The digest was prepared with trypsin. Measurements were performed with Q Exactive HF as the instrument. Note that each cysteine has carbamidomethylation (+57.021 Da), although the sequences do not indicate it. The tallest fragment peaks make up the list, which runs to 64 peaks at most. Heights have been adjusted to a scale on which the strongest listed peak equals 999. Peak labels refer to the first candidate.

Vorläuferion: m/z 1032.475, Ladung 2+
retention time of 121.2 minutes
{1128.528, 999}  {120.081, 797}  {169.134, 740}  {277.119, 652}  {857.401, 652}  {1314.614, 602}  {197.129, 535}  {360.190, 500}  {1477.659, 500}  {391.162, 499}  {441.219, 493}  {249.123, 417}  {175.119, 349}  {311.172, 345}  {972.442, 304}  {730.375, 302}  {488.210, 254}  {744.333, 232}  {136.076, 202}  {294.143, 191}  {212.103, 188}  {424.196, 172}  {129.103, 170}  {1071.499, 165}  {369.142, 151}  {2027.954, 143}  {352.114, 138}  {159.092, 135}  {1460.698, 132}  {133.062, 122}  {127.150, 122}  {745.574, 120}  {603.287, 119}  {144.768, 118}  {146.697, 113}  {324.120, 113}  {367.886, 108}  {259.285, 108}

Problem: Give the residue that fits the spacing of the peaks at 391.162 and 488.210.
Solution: The distance between the peaks is 97.048, which fits the residue mass of proline (P), 97.053.

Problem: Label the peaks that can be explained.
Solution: y1 at 175.119 | y3 at 441.219 | y6 at 744.333 | y7 at 857.401 | y8 at 972.442 | y9 at 1071.499 | y10 at 1128.528 | y11 at 1314.614 | y12 at 1477.659 | b2 at 277.119 | b3 at 391.162 | b4 at 488.210 | y3-NH3 at 424.196 | a2 at 249.123 | int. PV-CO at 169.134 | int. PV at 197.129 | int. NP at 212.103 | int. NPV at 311.172 | int. PVY at 360.190 | Imm-F at 120.081 | Imm-Y at 136.076 | Imm-W at 159.092

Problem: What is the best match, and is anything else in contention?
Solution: FENPVYWGVDLSSEHER (very strong, 99%)